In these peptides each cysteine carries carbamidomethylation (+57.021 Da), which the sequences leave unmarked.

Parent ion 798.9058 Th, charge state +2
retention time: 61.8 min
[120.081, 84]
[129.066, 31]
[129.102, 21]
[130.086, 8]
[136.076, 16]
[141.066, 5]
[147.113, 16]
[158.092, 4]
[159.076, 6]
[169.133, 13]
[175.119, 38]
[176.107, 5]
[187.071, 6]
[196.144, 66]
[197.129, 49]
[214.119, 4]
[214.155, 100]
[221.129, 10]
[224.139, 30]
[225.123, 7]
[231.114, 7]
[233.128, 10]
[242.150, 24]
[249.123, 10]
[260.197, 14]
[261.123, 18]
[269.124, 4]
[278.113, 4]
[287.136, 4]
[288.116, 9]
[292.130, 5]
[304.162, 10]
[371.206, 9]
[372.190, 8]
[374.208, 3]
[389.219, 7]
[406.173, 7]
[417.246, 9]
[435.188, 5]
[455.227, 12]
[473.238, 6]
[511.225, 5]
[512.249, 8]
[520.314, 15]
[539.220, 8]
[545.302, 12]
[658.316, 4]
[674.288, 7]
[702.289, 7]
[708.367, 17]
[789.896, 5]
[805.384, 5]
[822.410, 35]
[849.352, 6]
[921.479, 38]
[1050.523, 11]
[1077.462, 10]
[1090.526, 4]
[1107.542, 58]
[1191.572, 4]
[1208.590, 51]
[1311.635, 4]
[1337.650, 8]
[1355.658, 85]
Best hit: QIFTGEVNYQIER
Probability correct: 0.99
Modified residues: none | Chemical formula: C71H109N19O23 | Mass error: +1.7 ppm | Intensity explained: 68% | Bonds covered: 11 of 12 | Protein: DNA-directed RNA polymerase subunit omega (TDE_0056, Q73RN2) | Residues: 51-63 | Measured neutral mass: 1595.797 Da
Peak annotations: imm. F = 120.08; imm. Y = 136.08; internal-TG-H2O = 141.07; y1-NH3 = 158.09; internal-TG = 159.08; y1 = 175.12; internal-GE = 187.07; internal-VN = 214.12; a2 = 214.16; internal-FT-CO = 221.13; b2-H2O = 224.14; b2-NH3 = 225.12; internal-FT-H2O = 231.11; b2 = 242.15; internal-FT = 249.12; internal-NY = 278.11; y2-NH3 = 287.14; internal-YQ = 292.13; y2 = 304.16; b3-H2O = 371.21; b3-NH3 = 372.19; b3 = 389.22; internal-NYQ = 406.17; y3 = 417.25; internal-FTGE = 435.19; b4-NH3 = 473.24; y4 = 545.30; b6-H2O = 658.32; y5 = 708.37; precursor-H2O²⁺ = 789.90; y6-NH3 = 805.38; y6 = 822.41; y7 = 921.48; y8 = 1050.52; y9-NH3 = 1090.53; y9 = 1107.54; y10-NH3 = 1191.57; y10 = 1208.59; y11-H2O = 1337.65; y11 = 1355.66

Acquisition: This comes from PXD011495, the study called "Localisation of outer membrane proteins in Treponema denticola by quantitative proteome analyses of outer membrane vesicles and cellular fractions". Source organism: Treponema denticola ATCC 35405. For digestion, trypsin was used. Instrument for these spectra: Q Exactive.